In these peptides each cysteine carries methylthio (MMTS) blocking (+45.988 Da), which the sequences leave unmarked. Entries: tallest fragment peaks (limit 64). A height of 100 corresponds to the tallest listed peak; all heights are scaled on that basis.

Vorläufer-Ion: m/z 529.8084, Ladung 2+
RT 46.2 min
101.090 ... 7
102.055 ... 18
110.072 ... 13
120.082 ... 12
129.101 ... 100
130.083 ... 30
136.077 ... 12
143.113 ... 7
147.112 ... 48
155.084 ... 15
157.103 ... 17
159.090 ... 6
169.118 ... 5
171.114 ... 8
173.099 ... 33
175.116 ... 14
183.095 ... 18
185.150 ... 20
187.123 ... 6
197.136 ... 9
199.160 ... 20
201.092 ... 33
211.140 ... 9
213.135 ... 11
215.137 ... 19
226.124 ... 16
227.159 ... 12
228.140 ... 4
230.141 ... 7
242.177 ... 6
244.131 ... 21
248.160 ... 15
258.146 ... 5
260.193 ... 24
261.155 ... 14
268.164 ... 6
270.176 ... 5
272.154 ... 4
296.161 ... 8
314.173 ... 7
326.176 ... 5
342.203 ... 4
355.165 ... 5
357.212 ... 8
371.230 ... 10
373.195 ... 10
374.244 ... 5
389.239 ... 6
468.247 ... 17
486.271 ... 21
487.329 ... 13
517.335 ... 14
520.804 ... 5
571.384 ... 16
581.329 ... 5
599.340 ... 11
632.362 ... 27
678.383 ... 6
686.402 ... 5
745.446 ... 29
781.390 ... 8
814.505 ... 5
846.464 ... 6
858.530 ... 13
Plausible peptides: {"EALLDKELK": "firm"}
Calculated monoisotopic mass: 1057.6019 Da; Share of listed intensity explained: 33%; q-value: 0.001; Protein: MICOS complex subunit MIC60 (KY290_023443, A0ABQ7V7A1); Protein positions: 367-375; Order not fixed by the main ion series: E1-A2, E7-L8
Interpreted peaks: a1+ (102.055), y1-H2O+ (129.101), y1+ (147.112), b3-H2O+ (296.161), b3+ (314.173), LLD internal (342.203), LDK internal (357.212), y3-H2O+ (371.230), y3+ (389.239), y4+ (517.335), prec-H2O++ (520.804), y5+ (632.362), y6+ (745.446), y7+ (858.530)

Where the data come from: Sample origin: Solanum tuberosum. Recorded for this sample: material: tuber tissue. Digestion of the proteins employed trypsin. Instrument: Q Exactive.